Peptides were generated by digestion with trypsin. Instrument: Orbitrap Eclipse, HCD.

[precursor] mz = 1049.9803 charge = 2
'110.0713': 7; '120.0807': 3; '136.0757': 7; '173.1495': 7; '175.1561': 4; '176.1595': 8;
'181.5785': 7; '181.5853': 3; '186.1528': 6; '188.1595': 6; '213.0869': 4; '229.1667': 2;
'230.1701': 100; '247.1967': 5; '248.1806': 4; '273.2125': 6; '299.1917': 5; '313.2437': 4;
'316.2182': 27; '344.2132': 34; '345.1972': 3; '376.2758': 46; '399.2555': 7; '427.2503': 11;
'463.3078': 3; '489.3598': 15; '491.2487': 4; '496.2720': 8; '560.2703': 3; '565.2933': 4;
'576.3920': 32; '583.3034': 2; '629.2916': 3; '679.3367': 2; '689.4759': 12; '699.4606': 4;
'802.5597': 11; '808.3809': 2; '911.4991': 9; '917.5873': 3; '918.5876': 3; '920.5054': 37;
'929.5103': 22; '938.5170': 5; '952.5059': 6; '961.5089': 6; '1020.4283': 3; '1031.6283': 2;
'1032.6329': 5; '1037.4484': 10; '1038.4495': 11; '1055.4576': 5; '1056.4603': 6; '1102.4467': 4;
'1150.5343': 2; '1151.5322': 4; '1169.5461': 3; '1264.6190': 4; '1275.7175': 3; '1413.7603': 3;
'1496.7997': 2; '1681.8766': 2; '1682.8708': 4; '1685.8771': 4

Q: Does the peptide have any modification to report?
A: Yes. Modification list: a TMT 6/10/11-plex tag on the N-terminus, oxidation on M2, phosphorylation on S3, phosphorylation on S4 and a TMT 6/10/11-plex tag on K13.

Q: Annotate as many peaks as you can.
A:
* 376.2758 = y1
* 489.3598 = y2
* 576.3920 = y3
* 689.4759 = y4
* 802.5597 = y5
* 917.5873 = y6
* 1031.6283 = y7
* 344.2132 = b1
* 491.2487 = b2
* 427.2503 = b2-CH4SO
* 560.2703 = b3-H3PO4
* 316.2182 = a1
* 230.1701 = whole tag
* 918.5876 = y6 13C

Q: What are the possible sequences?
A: [TMT6plex]-NM[Oxidation]S[Phospho]S[Phospho]NENDIISLK[TMT6plex], probability 99%

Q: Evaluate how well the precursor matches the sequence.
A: Calc. m/z 1049.9803, error 0.0 ppm.

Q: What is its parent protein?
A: PPPDE peptidase domain-containing protein, putative (PF3D7_1217900, Q8I5M9), residues 226 to 238.

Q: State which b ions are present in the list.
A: b1 and b2.